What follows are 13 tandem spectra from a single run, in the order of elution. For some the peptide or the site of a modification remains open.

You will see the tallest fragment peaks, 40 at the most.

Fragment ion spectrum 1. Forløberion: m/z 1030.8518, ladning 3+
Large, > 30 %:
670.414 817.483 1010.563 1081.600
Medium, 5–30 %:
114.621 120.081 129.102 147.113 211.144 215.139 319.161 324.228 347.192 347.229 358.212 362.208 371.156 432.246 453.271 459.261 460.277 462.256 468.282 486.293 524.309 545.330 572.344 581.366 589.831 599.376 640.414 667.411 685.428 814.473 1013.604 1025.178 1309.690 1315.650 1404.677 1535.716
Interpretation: RVIISAPSADAPMFVMGVNHEKYDN[Deamidated]SLK
ID confidence: fairly confident
Molecular formula: C136H216N36O42S2 | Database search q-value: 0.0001 | Protein match: Glyceraldehyde-3-phosphate dehydrogenase (GAPDH, P04406) | Residues the ladder does not order: R1-A6, P7-D10, F14-V15, G17-D24, S26-L27
Matched peaks: b2-NH3 2+ (120.08), y1-H2O (129.10), y1 (147.11), y3 (347.23), internal-PSAD (371.16), y4 (462.26), b12 2+ (589.83), b6 (640.41), b10 (1010.56), prec-NH3 3+ (1025.18), b11 (1081.60), b13 (1309.69), y12 (1404.68), y13 (1535.72)

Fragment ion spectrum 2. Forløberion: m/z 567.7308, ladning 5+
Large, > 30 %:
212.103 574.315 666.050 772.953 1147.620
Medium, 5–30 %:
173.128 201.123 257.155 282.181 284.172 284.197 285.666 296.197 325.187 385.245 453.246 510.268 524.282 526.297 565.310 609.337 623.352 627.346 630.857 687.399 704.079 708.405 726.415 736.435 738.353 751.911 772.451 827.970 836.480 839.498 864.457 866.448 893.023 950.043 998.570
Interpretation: VTIAQGGVLPNIQAVLLPK[Propionyl]KTESHHK
ID confidence: fairly confident
Molecular formula: C128H216N36O36 | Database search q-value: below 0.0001 | Residues the ladder does not order: V1-T2, I3-A4, Q5-G7, A14-V15, P18-K19, T21-H24, H25-K26
Matched peaks: a2 (173.13), b2 (201.12), internal-PN (212.10), internal-PK[Propionyl] (282.18), y2 (284.17), internal-AVL (284.20), b3-H2O (296.20), internal-LPN (325.19), b4 (385.25), internal-PNIQ (453.25), internal-PNIQA (524.28), y9-H2O 2+ (565.31), y9 2+ (574.32), b7-H2O (609.34), internal-PNIQAV (623.35), b7 (627.35), y10 2+ (630.86), y17 3+ (666.05), y11 2+ (687.40), b8-H2O (708.41), b8 (726.42), y6 (738.35), y13 2+ (772.45), y13 2+ 13C (772.95), y14-NH3 2+ (827.97), y14 2+ (836.48), b9 (839.50), y7 (866.45), y15 2+ (893.02), y16 2+ (950.04), y17 2+ (998.57), y9 (1147.62)

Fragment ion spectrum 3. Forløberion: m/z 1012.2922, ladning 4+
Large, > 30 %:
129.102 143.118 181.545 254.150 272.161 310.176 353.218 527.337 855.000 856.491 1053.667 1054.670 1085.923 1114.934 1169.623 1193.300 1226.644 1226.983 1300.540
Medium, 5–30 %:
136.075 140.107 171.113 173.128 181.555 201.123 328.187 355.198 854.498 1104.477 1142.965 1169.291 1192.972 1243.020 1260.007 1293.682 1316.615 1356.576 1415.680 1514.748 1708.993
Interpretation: GITVTAYSPLGSPDRPWAKPEDPSLLEDPK[Propionyl]IKEIAAK
ID confidence: doubtful
Other contenders: GITVTAYSPLGSPDRPWAKPEDPSLLEDPKIK[Propionyl]EIAAK (doubtful)
Too few site-determining ions to place the modification firmly.
Matched peaks, taking the likeliest candidate: y1-H2O (129.10), imm Y (136.08), a2 (143.12), b2 (171.11), y2-NH3 (201.12), b3-H2O (254.15), b3 (272.16), b4-H2O (353.22), internal-KPE (355.20), y9 2+ (527.34), y15 2+ (854.50), y15 2+ 13C (855.00), y9 (1053.67), y9 13C (1054.67), b13-H2O (1226.64)

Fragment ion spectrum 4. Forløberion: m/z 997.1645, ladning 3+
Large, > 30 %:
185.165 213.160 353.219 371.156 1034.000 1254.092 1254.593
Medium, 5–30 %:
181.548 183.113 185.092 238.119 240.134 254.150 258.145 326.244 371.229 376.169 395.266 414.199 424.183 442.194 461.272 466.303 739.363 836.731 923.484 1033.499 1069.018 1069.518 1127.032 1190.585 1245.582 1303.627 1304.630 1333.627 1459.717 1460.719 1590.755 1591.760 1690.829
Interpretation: VIISAPSADAPMFVMGVNHEK[Propionyl]YDNSLK
ID confidence: tentative
Matched peaks: a2 (185.17), b2 (213.16), b3 (326.24), internal-PSAD (371.16), internal-PMF (376.17), b4-H2O (395.27), internal-PSADA (442.19), y4 (461.27), b5-H2O (466.30), y6 (739.36), y7 (923.48), b20 2+ (1034.00), y10 (1303.63), y10 13C (1304.63), y12 (1459.72), y12 13C (1460.72), y13 (1590.76), y13 13C (1591.76)

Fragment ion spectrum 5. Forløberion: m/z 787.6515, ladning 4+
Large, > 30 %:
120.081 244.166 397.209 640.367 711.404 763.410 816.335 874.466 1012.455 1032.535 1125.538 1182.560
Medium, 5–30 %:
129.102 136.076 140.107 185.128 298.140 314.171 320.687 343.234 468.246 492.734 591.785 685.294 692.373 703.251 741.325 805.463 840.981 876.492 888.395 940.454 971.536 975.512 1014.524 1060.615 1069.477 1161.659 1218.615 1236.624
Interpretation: YGK[Propionyl]DATNVGDEGGFAPNILENKEGLELLK
ID confidence: doubtful
Matched peaks: imm F (120.08), y1-H2O (129.10), imm Y (136.08), y14 2+ (805.46), y15 2+ (840.98), b8-NH3 (888.40), y18 2+ (971.54)

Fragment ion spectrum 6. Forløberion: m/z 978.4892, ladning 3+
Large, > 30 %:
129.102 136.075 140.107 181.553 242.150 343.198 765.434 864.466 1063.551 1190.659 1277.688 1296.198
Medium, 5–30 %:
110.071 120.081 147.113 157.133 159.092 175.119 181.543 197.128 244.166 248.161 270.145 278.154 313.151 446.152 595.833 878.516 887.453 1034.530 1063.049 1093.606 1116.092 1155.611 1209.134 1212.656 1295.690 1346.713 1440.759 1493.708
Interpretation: ASNGDAWVEAHGK[Carbamidomethyl]LYSPSQIGAFVLMK
ID confidence: doubtful
Other contenders: ASNGDAWVEAH[Carbamidomethyl]GKLYSPSQIGAFVLMK (doubtful)
Too few site-determining ions to place the modification firmly.
Matched peaks, taking the likeliest candidate: imm H (110.07), imm F (120.08), y1-H2O (129.10), imm Y (136.08), y1 (147.11), imm W (159.09), internal-IGA (242.15), y2 (278.15), internal-PSQ (313.15), y11 2+ (595.83), y7 (765.43), y8 (878.52), y10 (1093.61), y11 (1190.66), y12 (1277.69), y13 (1440.76), b14 (1493.71)

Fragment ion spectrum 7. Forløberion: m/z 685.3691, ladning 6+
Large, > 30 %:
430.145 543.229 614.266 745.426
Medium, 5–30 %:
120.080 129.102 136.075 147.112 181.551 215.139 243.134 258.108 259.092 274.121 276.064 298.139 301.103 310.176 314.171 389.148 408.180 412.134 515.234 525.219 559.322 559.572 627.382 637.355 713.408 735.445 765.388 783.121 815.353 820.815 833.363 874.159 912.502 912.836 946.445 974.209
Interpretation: KDGN[Deamidated]ASGTTLLEALDC[Carbamidomethyl]ILPPTRPTDKPLRLPLQDVYK
ID confidence: leaning
Matched peaks: y1-H2O (129.10), imm Y (136.08), y1 (147.11), y2 (310.18), internal-LEA (314.17), internal-LDC[Carbamidomethyl] (389.15), b9-H2O 2+ (408.18), y12 2+ (735.45), y19 3+ (745.43), y20 3+ (783.12), b9-H2O (815.35), y21 3+ (820.82), b9 (833.36), y22 3+ (874.16), y23 3+ (912.50), y23 3+ 13C (912.84), b10 (946.45)

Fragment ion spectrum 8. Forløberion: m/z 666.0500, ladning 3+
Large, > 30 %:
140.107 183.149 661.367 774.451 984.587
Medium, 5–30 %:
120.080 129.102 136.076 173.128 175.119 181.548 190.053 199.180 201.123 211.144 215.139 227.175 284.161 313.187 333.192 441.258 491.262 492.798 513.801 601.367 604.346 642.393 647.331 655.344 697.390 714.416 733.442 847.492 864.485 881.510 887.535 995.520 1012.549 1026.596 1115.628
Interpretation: LLLNNGAK[Carbamidomethyl]MPILGLGTWK
ID confidence: tentative
Matched peaks: y1-H2O (129.10), internal-PI-CO (183.15), a2 (199.18), internal-PI (211.14), b2 (227.18), y2 (333.19), y4 (491.26), y9 2+ (492.80), y5 (604.35), y6 (661.37), y7 (774.45), b8-NH3 (864.49), y8 (887.54), y9 (984.59), y10 (1115.63)

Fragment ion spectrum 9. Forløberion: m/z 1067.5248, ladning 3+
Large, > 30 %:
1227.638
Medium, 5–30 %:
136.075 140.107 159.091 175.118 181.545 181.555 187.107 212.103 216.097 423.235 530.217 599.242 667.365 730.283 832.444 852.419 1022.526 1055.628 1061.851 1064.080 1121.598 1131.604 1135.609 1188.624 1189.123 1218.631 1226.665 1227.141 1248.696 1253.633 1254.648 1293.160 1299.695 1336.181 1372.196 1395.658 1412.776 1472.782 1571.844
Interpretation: NTDQASMPDNTAAQK[Propionyl]VSHLLGINVTDFTR
ID confidence: doubtful
Matched peaks: y1 (175.12), b2 (216.10), y3 (423.24), b5 (530.22), b6-H2O (599.24), b7-H2O (730.28), y7 (852.42), y9 (1022.53), prec-NH3 3+ (1061.85), y19 2+ (1064.08), y10 (1135.61), y22-NH3 2+ (1218.63), y22 2+ (1227.14), y11 (1248.70), y24 2+ (1336.18), y13 (1472.78), y14 (1571.84)

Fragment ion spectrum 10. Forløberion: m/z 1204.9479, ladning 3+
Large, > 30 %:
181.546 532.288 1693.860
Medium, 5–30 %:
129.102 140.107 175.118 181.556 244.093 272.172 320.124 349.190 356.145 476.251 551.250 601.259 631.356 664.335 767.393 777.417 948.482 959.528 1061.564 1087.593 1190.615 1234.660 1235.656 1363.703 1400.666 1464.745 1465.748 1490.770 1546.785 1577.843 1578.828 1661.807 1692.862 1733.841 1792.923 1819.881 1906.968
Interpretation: QSKPVTTPEEIAQVATISANGDK[Carbamidomethyl]EIGNIISDAMK
ID confidence: doubtful
Other contenders: QSKPVTTPEEIAQVATISANGD[Carbamidomethyl]KEIGNIISDAMK (doubtful)
Too few site-determining ions to place the modification firmly.
Matched peaks, taking the likeliest candidate: y1-H2O (129.10), y3 (349.19), internal-PEE (356.15), b9-NH3 2+ (476.25), y5 (551.25), y6 (664.34), y7 (777.42), y9 (948.48), y10 (1061.56), y11 (1190.62), y13 (1490.77), y15 (1661.81), b33 2+ (1733.84), y17 (1819.88)

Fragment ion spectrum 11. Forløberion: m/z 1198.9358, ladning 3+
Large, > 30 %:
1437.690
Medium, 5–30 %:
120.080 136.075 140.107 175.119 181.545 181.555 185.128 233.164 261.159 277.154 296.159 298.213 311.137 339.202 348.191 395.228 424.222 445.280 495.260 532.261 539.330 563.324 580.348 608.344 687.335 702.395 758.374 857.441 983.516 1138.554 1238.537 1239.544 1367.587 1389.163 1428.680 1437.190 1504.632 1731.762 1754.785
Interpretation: LFYLALPPTVYEAVTK[Carbamidomethyl]NIHESC[Carbamidomethyl]MSQIGWNR
ID confidence: doubtful
Matched peaks: imm F (120.08), imm Y (136.08), y1 (175.12), internal-LA (185.13), a2 (233.16), b2 (261.16), internal-YL (277.15), internal-PPT (296.16), internal-LAL (298.21), internal-FY (311.14), internal-YLA (348.19), internal-PPTV (395.23), b3 (424.22), internal-FYLA (495.26), y4 (532.26), a5 (580.35), b5 (608.34), internal-PPTVYE (687.34), y10 (1238.54), y10 13C (1239.54), y11 (1367.59), y23 2+ (1389.16), y24-H2O 2+ (1428.68), y24 2+ (1437.69), y12 (1504.63), y14 (1731.76)

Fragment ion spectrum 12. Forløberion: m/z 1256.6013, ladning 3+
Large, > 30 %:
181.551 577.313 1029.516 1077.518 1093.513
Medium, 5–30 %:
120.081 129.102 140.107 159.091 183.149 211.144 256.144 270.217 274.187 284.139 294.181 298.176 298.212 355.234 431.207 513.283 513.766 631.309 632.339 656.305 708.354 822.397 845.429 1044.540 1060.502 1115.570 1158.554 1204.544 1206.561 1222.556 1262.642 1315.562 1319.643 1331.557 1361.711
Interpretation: K[Propionyl]IGYNPDTVAFVPISGWNGDNM[Oxidation]LEPSANMPWFK
ID confidence: doubtful
Matched peaks: imm F (120.08), y1-H2O (129.10), imm W (159.09), internal-PI-CO (183.15), internal-PI (211.14), internal-PW-CO (256.14), a2 (270.22), internal-PW (284.14), y2 (294.18), internal-PIS (298.18), b2 (298.21), b3 (355.23), internal-PWF (431.21), b9-H2O 2+ (513.77), y4 (577.31), internal-PDTVAF (631.31), b5 (632.34), y5 (708.35), y6 (822.40), b9 (1044.54), y9 (1077.52), b10 (1115.57), y10 (1206.56), b11 (1262.64), y11 (1319.64), b12 (1361.71)

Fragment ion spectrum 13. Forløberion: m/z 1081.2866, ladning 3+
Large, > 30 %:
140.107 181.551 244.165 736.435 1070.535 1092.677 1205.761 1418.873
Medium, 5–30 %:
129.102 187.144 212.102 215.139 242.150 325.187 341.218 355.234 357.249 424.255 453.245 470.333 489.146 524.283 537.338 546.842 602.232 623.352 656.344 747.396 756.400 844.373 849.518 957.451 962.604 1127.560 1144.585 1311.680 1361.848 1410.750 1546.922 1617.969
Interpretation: NDEELNK[Carbamidomethyl]LLGKVTIAQGGVLPNIQAVLLPK
ID confidence: doubtful
Other contenders: NDEELNKLLGK[Carbamidomethyl]VTIAQGGVLPNIQAVLLPK (doubtful)
Too few site-determining ions to place the modification firmly.
Matched peaks, taking the likeliest candidate: y1-H2O (129.10), internal-TI-CO (187.14), internal-PN (212.10), internal-TI (215.14), internal-IQ (242.15), y2 (244.17), internal-LPN (325.19), y3 (357.25), internal-VLPN (424.26), internal-PNIQ (453.25), y4 (470.33), internal-PNIQA (524.28), y10 2+ (546.84), internal-PNIQAV (623.35), b11 2+ (656.34), b13-H2O 2+ (747.40), b13 2+ (756.40), y10 (1092.68), y11 (1205.76), b11 (1311.68), y13 (1361.85), b12 (1410.75), y14 (1418.87), y15 (1546.92), y16 (1617.97)

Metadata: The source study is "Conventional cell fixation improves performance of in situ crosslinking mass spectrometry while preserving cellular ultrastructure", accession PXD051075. The study covers Escherichia coli and Homo sapiens. Sample details: strain: A549; material: cells; treatment: no fixation; dose: 1 mM labeling reagent; time: 30 min labeling; medium: Ham's F-12K with 10% FBS. The digest was prepared with trypsin. Fragmentation by HCD; spectra measured on Orbitrap Eclipse.